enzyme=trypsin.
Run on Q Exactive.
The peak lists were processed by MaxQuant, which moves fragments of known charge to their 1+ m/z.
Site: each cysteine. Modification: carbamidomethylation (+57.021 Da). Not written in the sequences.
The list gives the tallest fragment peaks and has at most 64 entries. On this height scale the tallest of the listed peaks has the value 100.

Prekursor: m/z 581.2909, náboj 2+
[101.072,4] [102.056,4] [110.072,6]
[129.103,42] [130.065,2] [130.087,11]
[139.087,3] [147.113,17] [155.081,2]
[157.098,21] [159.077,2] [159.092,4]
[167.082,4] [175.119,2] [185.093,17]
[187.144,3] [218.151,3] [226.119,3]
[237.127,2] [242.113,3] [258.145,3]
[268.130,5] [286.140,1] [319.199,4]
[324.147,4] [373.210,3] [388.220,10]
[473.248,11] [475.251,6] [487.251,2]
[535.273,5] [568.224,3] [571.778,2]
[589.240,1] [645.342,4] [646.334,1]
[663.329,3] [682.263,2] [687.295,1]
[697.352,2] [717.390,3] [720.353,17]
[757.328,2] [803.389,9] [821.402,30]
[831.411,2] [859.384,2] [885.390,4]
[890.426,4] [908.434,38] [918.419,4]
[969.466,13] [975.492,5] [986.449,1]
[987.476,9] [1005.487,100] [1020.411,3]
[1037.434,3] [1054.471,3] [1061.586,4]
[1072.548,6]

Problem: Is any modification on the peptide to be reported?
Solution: Negative.

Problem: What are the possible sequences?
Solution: GVPSTGQSETAK
Assignment confidence: 0.99
Could also be: none in contention

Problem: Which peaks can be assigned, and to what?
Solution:
imm. Q	101.072
imm. E	102.056
a2	129.103
y1-NH3	130.087
b2-H2O	139.087
y1	147.113
b2	157.098
int(TG)	159.077
int(PS-H2O)	167.082
int(PS)	185.093
y2	218.151
int(PST-H2O)	268.130
int(PST)	286.140
y3	319.199
y5	535.273
y6	663.329
y7	720.353
y8-H2O	803.389
y8	821.402
y9-H2O	890.426
y9	908.434
y10-H2O	987.476
y10	1005.487

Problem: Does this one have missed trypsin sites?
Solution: No missed cleavages.

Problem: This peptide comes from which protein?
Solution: Uncharacterized protein (Tb08.28F14.240, Q57W86), residues 492 to 503.